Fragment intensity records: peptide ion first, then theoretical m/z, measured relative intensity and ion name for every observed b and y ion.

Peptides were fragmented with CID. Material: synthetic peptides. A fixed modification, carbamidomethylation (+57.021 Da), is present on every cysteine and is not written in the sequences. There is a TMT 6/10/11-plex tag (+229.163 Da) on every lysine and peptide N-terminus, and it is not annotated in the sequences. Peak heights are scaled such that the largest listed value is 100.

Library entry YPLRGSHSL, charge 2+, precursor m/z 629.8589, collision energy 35
866.484	100 y8
564.312	58 b8++
393.234	49 b1
520.796	44 b7++
603.370	11 b3
500.246	10 y5
759.471	8 b4
452.266	5 b6++
356.193	3 y3
380.239	3 b4++
490.286	3 b2
656.347	3 y6
903.525	3 b6
408.750	2 b5++
433.746	2 y8++
443.225	2 y4
1040.584	2 b7
219.134	1 y2
769.432	1 y7
816.493	1 b5

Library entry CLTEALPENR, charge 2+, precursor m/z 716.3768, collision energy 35
917.496	100 b6
804.412	69 b5
699.378	51 y6
733.375	43 b4
1143.592	40 b8
515.257	39 y4
289.162	38 y2
929.469	33 y8
390.201	30 b1
1042.553	30 y9
503.285	17 b2
828.421	17 y7
604.333	16 b3
628.341	14 y5
1257.635	11 b9
1014.549	3 b7
521.780	2 y9++
418.204	1 y3

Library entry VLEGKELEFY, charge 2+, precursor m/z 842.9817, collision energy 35
678.911	100 b8++
752.445	60 b9++
557.847	28 b6++
614.389	26 b7++
1114.687	21 b6
1356.814	16 b8
571.365	14 b3
329.239	10 b1
1243.641	8 y8
442.323	7 b2
493.326	5 b5++
628.387	2 b4
1057.577	2 y6
1227.771	2 b7
985.645	1 b5

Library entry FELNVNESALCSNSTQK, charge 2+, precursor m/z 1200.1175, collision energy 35
733.408	100 b4
1053.520	72 y7
832.477	69 b5
1075.562	67 b7
506.281	61 b2
1567.758	58 y12
1324.673	55 y10
946.520	47 b6
1346.715	46 b10
1166.604	43 y8
893.489	42 y6
1162.594	39 b8
1233.631	38 b9
619.365	36 b3
833.917	31 y13++
1237.641	28 y9
947.481	26 y15++
1453.715	23 y11
806.457	21 y5
376.276	20 y1
692.414	20 y4
1780.870	16 y14
1895.901	16 b15
1666.827	15 y13
1506.746	14 b11
1893.954	12 y15
377.239	11 b1
504.334	8 y2
605.382	8 y3
1707.821	8 b13
1794.853	8 b14
727.361	7 y11++
1593.778	6 b12
583.805	1 y8++
662.840	1 y10++

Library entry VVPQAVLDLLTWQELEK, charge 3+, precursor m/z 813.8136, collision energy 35
724.456	100 b5
376.276	99 y1
505.318	52 y2
747.445	52 y4
875.504	49 y5
618.402	35 y3
1277.803	35 b10
653.418	25 b4
823.524	25 b6
1061.583	23 y6
1162.631	17 y7
329.239	15 b1
428.307	15 b2
694.903	14 y9++
1051.635	14 b8
1164.719	12 b9
752.416	11 y10++
1564.930	11 b12
638.361	10 y8++
858.493	10 y12++
936.608	10 b7
1006.567	9 y15++
1378.851	8 b11
581.819	7 y7++
958.041	7 y14++
531.295	3 y6++
894.011	3 y13++
1056.101	3 y16++
1275.715	3 y8
374.226	2 y4++
438.255	2 y5++
1616.910	2 y11
253.163	1 y2++

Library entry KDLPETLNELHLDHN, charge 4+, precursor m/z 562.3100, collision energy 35
351.731	100 b2++
749.930	82 b9++
659.707	63 b13+++
705.393	42 b14+++
571.845	36 b6++
521.321	33 b5++
628.387	33 b7++
685.408	31 b8++
408.273	29 b3++
806.472	26 b10++
635.290	23 y5
498.231	12 y4
583.670	10 b11+++
318.148	9 y5++
374.690	9 y6++
702.455	9 b2
772.889	9 y13++
748.374	8 y6
294.218	7 b1++
496.233	7 y8++
621.364	7 b12+++
439.212	6 y7++
385.147	5 y3
553.937	5 y14+++
716.347	5 y12++
270.120	4 y2
445.549	4 y11+++
456.800	4 b4++
667.820	4 y11++
989.057	4 b13++
991.459	4 y8
552.775	3 y9++
815.539	3 b3
877.416	3 y7
477.900	2 y12+++
515.595	2 y13+++
587.428	2 b1
603.299	2 y10++
931.543	1 b12++

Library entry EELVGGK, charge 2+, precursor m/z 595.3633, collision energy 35
490.319	100 y3
488.255	85 b2
700.408	58 b4
601.339	50 b3
702.471	50 y5
589.387	40 y4
831.514	39 y6
359.213	36 b1
433.297	18 y2
757.429	15 b5
376.276	14 y1
814.451	12 b6
416.260	1 y6++

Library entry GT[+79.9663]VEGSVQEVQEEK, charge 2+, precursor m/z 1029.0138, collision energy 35
696.317	100 b4
753.338	97 b5
1589.822	96 y12
1361.711	88 y10
1490.754	63 y11
861.488	47 y5
840.370	43 b6
762.419	40 y4
990.531	40 y6
1217.657	36 y8
939.439	33 b7
376.276	32 y1
505.318	29 y2
1118.589	29 y7
634.361	24 y3
1196.540	24 b9
1304.690	24 y9
468.206	23 b2
1295.608	21 b10
1681.752	20 b13
567.274	12 b3
1067.497	11 b8
1423.667	11 b11
745.880	10 y11++
1552.709	10 b12
559.798	8 y7++
609.332	4 y8++
795.415	4 y12++
681.359	2 y10++
885.922	2 y13++
287.192	1 b1
652.848	1 y9++

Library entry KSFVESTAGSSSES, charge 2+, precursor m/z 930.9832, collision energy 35
878.462	100 b13++
726.909	45 b10++
683.393	27 b9++
1049.640	27 b5
654.882	25 b8++
770.425	23 b11++
813.941	21 b12++
619.363	20 b7++
1308.756	16 b8
1237.719	12 b7
821.529	11 b3
587.428	9 b1
920.597	9 b4
1136.672	9 b6
674.460	7 b2
1365.778	7 b9
1452.810	4 b10
624.247	3 y7
812.327	3 y9
553.210	2 y6
725.295	2 y8
1539.842	1 b11

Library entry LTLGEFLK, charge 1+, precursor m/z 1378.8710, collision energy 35
890.518	100 b6
1003.603	89 b7
1036.624	76 y7
743.450	74 b5
822.492	40 y5
636.428	35 y3
935.576	31 y6
614.407	16 b4
489.360	14 y2
557.386	12 b3
765.471	11 y4
444.302	8 b2

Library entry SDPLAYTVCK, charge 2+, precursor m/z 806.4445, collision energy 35
1180.660	100 y8
432.229	98 b2
536.306	17 y2
899.486	16 y5
736.422	15 y4
713.403	12 b5
635.375	9 y3
970.523	9 y6
876.466	8 b6
642.366	7 b4
317.202	6 b1
376.276	4 y1
977.514	4 b7
1076.583	4 b8
1295.687	3 y9
1236.613	2 b9
529.282	1 b3
1083.607	1 y7

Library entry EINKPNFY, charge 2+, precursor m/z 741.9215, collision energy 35
472.297	100 b2
651.385	86 b7++
577.850	73 b6++
943.598	50 b4
359.213	47 b1
1011.546	35 y6
1124.630	35 y7
586.340	31 b3
897.503	23 y5
540.245	17 y4
520.829	6 b5++
449.255	4 y5++
329.150	3 y2
443.193	1 y3
506.277	1 y6++
1154.693	1 b6

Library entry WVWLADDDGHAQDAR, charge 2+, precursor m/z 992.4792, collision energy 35
754.359	100 y7
1230.599	64 b8
869.386	54 y8
1115.572	36 b7
515.318	31 b2
701.397	31 b3
814.481	28 b4
1170.477	28 y11
1469.640	27 y13
416.250	25 b1
1738.802	24 b13
885.518	20 b5
1000.545	20 b6
1283.561	16 y12
869.905	15 b13++
1568.709	14 y14
1099.440	11 y10
1809.839	6 b14
697.338	4 y6
812.391	4 b12++
905.423	4 b14++
1424.680	4 b10
489.242	3 y4
560.279	3 y5
735.324	3 y13++
748.362	3 b11++
1287.621	3 b9
1495.717	3 b11
1623.775	3 b12
712.843	2 b10++
492.710	1 y9++
784.858	1 y14++

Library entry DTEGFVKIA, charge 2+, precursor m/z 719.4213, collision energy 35
618.355	100 b7++
674.897	94 b8++
863.555	24 y6
345.197	20 b1
575.287	19 b3
1093.646	19 y8
560.397	18 y3
878.446	17 b6
779.377	13 b5
659.465	11 y4
992.598	8 y7
547.326	7 y8++
632.309	7 b4
806.534	5 y5
446.245	4 b2
403.771	1 y5++
1235.704	1 b7